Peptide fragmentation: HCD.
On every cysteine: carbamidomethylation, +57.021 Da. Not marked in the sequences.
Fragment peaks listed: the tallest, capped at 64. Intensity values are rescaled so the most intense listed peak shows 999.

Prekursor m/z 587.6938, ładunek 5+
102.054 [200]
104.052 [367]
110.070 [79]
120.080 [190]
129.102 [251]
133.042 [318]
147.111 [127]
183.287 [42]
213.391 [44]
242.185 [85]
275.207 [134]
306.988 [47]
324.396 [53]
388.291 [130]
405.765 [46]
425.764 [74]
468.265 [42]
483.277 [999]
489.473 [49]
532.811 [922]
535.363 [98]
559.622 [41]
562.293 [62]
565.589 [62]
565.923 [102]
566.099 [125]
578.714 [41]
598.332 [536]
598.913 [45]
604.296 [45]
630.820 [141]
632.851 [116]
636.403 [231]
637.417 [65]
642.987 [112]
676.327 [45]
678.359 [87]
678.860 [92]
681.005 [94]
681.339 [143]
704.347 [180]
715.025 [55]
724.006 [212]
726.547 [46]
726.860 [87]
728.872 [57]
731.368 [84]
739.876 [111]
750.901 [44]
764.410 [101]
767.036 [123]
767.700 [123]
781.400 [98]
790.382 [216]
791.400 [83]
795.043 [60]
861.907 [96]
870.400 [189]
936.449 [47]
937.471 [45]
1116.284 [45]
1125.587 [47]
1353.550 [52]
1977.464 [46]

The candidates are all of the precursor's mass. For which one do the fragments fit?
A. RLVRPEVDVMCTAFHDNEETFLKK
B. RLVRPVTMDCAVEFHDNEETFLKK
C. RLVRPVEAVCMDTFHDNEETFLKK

A; RLVRPEVDVMCTAFHDNEETFLKK.

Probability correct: 99%
Peak assignments: 147.11: y1 | 275.21: y2 | 388.29: y3 | 535.36: y4 | 636.40: y5 | 562.29: y9^2 | 630.82: y10^2 | 704.35: y11^2 | 739.88: y12^2 | 790.38: y13^2 | 870.40: y14^2 | 425.76: b7^2 | 483.28: b8^2 | 532.81: b9^2 | 598.33: b10^2 | 678.36: b11^2 | 728.87: b12^2 | 642.99: b16^3 | 681.01: b17^3 | 724.01: b18^3 | 767.04: b19^3 | 129.10: y1-H2O | 731.37: y12-NH3^2 | 781.40: y13-H2O^2 | 861.91: y14-NH3^2 | 242.19: int. LK | 102.05: immonium E | 104.05: immonium M | 110.07: immonium H | 120.08: immonium F | 133.04: immonium C(cam) | 678.86: b11^2 isotope | 681.34: b17^3 isotope